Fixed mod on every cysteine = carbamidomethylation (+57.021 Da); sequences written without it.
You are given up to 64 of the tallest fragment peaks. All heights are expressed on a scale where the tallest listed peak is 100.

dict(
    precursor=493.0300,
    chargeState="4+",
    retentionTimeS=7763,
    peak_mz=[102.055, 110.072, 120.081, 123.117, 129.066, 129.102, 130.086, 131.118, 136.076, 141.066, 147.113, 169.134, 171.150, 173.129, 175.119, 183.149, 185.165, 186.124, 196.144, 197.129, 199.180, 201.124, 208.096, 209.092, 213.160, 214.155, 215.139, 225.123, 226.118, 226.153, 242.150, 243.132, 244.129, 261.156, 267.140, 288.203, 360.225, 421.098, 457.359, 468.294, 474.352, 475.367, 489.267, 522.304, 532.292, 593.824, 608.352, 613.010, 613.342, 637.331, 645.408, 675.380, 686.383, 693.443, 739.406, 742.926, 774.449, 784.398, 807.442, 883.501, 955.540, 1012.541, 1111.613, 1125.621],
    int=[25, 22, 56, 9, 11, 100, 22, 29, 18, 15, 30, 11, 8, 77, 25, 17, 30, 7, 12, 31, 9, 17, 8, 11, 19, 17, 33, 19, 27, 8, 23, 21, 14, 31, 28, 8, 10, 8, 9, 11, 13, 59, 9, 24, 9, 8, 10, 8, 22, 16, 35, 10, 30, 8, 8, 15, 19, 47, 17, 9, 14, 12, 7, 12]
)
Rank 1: LQ[Deamidated]IEIGKLRAELDEVNK (0.75); else LQIEIGKLRAELDEVNK via the M+1 peak (0.25)
Deamidation and a 13C precursor both add about 1 Da.
Species: Homo sapiens
Peak identities, taking the likeliest candidate: y_1 147.113, y_2 261.156, y_3 360.225, y_4 489.267, y_10 2+ 593.824, y_12 2+ 686.383, y_13 2+ 742.926, y_14 2+ 807.442, b_2 243.132, y_1-H2O 129.102, y_1-NH3 130.086, y_2-NH3 244.129, b_2-H2O 225.123, a_2 215.139, E immonium 102.055

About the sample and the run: Species of origin: Homo sapiens. Sample conditions: material: peripheral blood mononuclear cells; treatment: untreated control; extract: nuclear proteins; method: Q Exactive LC-MS/MS. Enzyme used for proteolysis: trypsin. Ions fragmented via HCD.